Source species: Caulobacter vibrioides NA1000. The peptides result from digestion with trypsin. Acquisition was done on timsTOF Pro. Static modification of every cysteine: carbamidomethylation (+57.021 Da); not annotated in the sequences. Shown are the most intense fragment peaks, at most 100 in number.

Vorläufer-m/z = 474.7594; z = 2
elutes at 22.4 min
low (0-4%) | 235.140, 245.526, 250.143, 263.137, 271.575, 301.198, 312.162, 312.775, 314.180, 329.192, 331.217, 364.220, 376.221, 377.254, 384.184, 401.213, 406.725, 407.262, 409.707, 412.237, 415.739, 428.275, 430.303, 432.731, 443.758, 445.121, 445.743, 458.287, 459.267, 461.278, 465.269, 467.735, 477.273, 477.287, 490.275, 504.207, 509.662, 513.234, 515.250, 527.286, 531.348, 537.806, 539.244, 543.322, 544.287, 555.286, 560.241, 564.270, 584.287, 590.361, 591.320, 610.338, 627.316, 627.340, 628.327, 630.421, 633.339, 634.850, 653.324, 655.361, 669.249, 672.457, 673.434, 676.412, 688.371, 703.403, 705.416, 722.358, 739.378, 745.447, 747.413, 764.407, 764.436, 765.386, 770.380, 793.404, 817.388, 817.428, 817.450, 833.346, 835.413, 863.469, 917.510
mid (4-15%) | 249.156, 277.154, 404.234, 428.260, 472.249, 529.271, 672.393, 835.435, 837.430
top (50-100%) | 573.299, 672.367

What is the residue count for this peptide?
Peptide length = 8 residues.

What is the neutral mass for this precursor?
First m/z − 1.00728, then × 2: 947.504 Da.

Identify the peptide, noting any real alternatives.
LYVTARPE
Match confidence: 0.98
Competing matches: none in contention

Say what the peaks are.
{"249.156": "a2", "263.137": "internal-YV", "277.154": "b2", "329.192": "internal-TAR", "376.221": "b3", "384.184": "y3-NH3", "401.213": "y3", "409.707": "y7-NH3++", "428.260": "internal-VTAR", "472.249": "y4", "477.273": "b4", "555.286": "y5-H2O", "573.299": "y5", "672.367": "y6", "817.428": "y7-H2O", "835.435": "y7"}